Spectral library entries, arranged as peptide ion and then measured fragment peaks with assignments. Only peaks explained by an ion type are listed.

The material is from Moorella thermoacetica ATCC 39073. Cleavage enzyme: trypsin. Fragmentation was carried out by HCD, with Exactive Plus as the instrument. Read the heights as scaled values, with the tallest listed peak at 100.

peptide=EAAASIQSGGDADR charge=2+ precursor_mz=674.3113
```
1. (102.055) 18 a1
2. (173.092) 15 a2
3. (173.128) 12 internal SI-CO
4. (175.119) 49 y1
5. (183.076) 9 b2-H2O
6. (201.087) 35 b2
7. (201.125) 8 internal SI
8. (254.113) 39 b3-H2O
9. (272.123) 37 b3
10. (325.152) 23 b4-H2O
11. (361.183) 42 y3
12. (394.170) 42 y8-H2O^2+
13. (412.182) 17 b5-H2O
14. (590.250) 46 y6
15. (677.281) 85 y7
16. (788.313) 51 y8-NH3
17. (805.344) 100 y8
18. (918.420) 51 y9
19. (1005.458) 92 y10
20. (1076.486) 37 y11
```
Estimated probability: 99%

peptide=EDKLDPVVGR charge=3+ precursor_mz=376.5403
```
1. (84.045) 8 Imm-E-H2O
2. (84.081) 21 Imm-K-NH3
3. (86.097) 83 Imm-L/I
4. (88.040) 14 Imm-D
5. (102.055) 7 a1
6. (112.087) 7 Imm-R-NH3
7. (158.092) 12 y1-NH3
8. (169.133) 10 internal PV-CO
9. (175.119) 43 y1
10. (197.129) 5 internal PV
11. (215.114) 10 y2-NH3
12. (232.140) 23 y2
13. (264.169) 6 y5^2+
14. (314.181) 6 y3-NH3
15. (331.208) 100 y3
16. (430.277) 15 y4
17. (468.246) 16 b4-H2O
18. (527.330) 12 y5
19. (583.271) 25 b5-H2O
20. (601.280) 9 b5
21. (680.324) 9 b6-H2O
22. (698.336) 5 b6
```
Estimated probability: 99%

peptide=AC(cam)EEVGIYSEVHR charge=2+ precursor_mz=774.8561
```
1. (110.071) 10 Imm-H
2. (133.043) 4 Imm-C(cam)
3. (175.119) 24 y1
4. (204.080) 10 a2
5. (232.075) 38 b2
6. (259.092) 11 internal EE
7. (290.080) 9 internal C(cam)E
8. (312.179) 9 y2
9. (340.149) 4 internal EEV-H2O
10. (358.160) 6 internal EEV
11. (361.117) 18 b3
12. (411.245) 9 y3
13. (419.122) 14 internal C(cam)EE
14. (490.159) 22 b4
15. (540.291) 4 y4
16. (627.320) 18 y5
17. (646.247) 5 b6
18. (790.383) 49 y6
19. (903.468) 14 y7
20. (960.488) 100 y8
21. (1059.557) 33 y9
22. (1188.600) 17 y10
23. (1317.641) 19 y11
```
Estimated probability: 99%